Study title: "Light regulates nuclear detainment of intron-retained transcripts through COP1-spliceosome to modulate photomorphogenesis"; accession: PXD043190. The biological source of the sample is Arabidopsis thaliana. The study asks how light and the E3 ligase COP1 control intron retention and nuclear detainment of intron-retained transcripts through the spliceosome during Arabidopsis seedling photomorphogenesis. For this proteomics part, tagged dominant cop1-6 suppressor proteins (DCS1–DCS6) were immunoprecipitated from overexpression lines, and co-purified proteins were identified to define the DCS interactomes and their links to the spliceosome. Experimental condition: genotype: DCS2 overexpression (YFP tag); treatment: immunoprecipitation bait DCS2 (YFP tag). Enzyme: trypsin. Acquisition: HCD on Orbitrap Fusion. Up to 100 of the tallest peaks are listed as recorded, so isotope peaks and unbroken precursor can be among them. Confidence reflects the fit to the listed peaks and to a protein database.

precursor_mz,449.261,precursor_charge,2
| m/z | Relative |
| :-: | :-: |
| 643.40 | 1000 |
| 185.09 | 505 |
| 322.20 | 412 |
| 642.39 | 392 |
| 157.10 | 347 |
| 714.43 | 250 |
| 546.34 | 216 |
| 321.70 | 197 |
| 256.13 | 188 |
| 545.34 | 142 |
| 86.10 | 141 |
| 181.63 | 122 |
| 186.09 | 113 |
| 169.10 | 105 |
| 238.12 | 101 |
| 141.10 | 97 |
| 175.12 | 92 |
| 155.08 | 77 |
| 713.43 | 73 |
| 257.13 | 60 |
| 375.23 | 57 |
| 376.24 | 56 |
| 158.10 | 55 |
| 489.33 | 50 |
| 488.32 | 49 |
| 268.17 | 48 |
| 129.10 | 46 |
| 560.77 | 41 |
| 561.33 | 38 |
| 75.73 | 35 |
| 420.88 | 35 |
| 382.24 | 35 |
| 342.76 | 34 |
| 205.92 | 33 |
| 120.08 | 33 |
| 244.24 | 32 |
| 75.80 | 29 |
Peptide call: SPAPGIISR
Reliability: 99%
Mods: none
Molecular formula: C39H68N12O12
Theoretical neutral mass: 896.5080 Da
Share of listed intensity explained: 53%
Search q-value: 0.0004
Source protein: ATP synthase subunit alpha, chloroplastic (atpA, P56757)
Position in protein: 132-140
Taxon: Arabidopsis thaliana
Observed mass: 896.507 Da
Termini: one end was not made by the enzyme
Order not shown by the fragments: S1-P2, I7-S8
Peak assignments: immonium L/I 86.10; PA-CO internal 141.10; PG internal 155.08; a2 157.10; a2 13C 158.10; PA internal 169.10; y1 175.12; b2 185.09; b2 13C 186.09; b3-H2O 238.12; b3 256.13; b3 13C 257.13; PGI internal 268.17; y6++ 321.70; y3 375.23; y4 488.32; y5 545.34; y6 642.39; y7 713.43